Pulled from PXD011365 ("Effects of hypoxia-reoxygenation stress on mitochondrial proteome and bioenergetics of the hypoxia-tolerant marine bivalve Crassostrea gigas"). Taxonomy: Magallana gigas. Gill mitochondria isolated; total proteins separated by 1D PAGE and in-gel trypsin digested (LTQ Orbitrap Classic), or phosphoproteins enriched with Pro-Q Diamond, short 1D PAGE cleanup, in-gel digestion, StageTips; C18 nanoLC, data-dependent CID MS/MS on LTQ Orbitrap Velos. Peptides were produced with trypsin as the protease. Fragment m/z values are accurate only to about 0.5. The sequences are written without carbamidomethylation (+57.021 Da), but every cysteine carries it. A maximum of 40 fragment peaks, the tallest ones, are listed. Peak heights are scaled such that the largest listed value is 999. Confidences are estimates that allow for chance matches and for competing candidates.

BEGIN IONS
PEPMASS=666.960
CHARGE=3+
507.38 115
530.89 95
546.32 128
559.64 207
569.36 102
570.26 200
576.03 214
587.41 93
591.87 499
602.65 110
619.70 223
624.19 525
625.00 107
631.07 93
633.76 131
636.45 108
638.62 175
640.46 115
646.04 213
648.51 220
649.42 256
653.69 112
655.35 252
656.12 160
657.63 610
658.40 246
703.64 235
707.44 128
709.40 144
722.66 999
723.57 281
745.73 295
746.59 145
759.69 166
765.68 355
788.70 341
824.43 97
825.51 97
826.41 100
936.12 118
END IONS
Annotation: y4 (546.32) | y5 (709.40) | y6 (824.43) | y14²⁺ (936.12) | b10²⁺ (646.04)
Shortlist:
* KTKEWEDEEDYENQR (90%)
Elemental formula: C84H123N23O34
Calculated mass: 1997.8603 Da
Share of listed intensity explained: 8%
Backbone bonds with an ion: 4 of 14
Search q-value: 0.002
Order taken from the database: T2-E9, E12-R15